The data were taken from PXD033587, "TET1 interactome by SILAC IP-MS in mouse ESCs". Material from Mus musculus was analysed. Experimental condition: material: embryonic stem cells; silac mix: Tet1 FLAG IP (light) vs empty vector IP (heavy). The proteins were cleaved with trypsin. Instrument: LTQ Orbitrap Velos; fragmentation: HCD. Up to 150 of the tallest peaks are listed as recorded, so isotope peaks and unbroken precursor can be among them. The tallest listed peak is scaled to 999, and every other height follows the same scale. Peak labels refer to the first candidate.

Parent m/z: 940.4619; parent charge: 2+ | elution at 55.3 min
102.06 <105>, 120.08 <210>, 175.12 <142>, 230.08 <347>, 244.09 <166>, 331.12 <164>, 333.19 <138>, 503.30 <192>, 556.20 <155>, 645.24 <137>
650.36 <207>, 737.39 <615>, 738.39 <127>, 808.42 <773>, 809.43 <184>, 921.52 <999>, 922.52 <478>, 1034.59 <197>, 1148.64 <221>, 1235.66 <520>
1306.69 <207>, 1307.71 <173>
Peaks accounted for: 175.12 [y1+] | 333.19 [y3+] | 503.30 [y5+] | 650.36 [y6+] | 737.39 [y7+] | 808.42 [y8+] | 921.52 [y9+] | 1034.59 [y10+] | 1148.64 [y11+] | 1235.66 [y12+] | 1306.69 [y13+] | 230.08 [b2+] | 331.12 [b3+] | 645.24 [b6+] | 556.20 [b5-H2O+] | 244.09 [internal DQ] | 120.08 [F immonium] | 738.39 [y7+ iso1] | 809.43 [y8+ iso1] | 922.52 [y9+ iso1]
Top candidate: (cam)-GDTDQASNILASFGLSAR [low, 55%]; else GD(cam)TDQASNILASFGLSAR [very low, 15%]
Measured neutral mass: 1878.909 Da